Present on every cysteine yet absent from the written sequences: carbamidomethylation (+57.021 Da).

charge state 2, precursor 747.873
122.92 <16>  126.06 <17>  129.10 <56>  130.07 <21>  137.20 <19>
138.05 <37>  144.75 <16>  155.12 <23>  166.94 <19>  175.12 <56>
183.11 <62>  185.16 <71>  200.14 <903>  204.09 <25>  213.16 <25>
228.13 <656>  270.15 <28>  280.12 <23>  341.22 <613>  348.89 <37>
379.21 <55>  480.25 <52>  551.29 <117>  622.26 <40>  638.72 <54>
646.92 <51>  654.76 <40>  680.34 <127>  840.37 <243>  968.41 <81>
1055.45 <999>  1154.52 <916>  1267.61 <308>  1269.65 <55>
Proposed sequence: NIIVSQCEATGFR (very high, 99%)
Formula: C63H103N19O21S; Bond coverage: 10 of 12
Fragment ions:
122.92 <16>(?)  126.06 <17>(?)  129.10 <56>(?)  130.07 <21>(?)  137.20 <19>(?)
138.05 <37>(?)  144.75 <16>(?)  155.12 <23>(?)  166.94 <19>(?)  175.12 <56>(y1)
183.11 <62>(?)  185.16 <71>(internal-IV-CO)  200.14 <903>(a2)  204.09 <25>(?)  213.16 <25>(internal-IV)
228.13 <656>(b2)  270.15 <28>(?)  280.12 <23>(?)  341.22 <613>(b3)  348.89 <37>(?)
379.21 <55>(y3)  480.25 <52>(y4)  551.29 <117>(y5)  622.26 <40>(?)  638.72 <54>(?)
646.92 <51>(?)  654.76 <40>(?)  680.34 <127>(y6)  840.37 <243>(y7)  968.41 <81>(y8)
1055.45 <999>(y9)  1154.52 <916>(y10)  1267.61 <308>(y11)  1269.65 <55>(?)

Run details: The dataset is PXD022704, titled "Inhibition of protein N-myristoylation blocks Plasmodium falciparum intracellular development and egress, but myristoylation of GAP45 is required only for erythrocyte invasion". Organism: Plasmodium falciparum 3D7. Saponin-lysed parasites; YnMyr-labelled proteins clicked to AzTB biotin, neutravidin-enriched, reduced, alkylated, on-bead trypsin digested, StageTip desalted; nanoLC C18 50 cm, Q Exactive DDA HCD, label-free quantification. The protease here was trypsin. Tandem mass spectra were obtained on Q Exactive.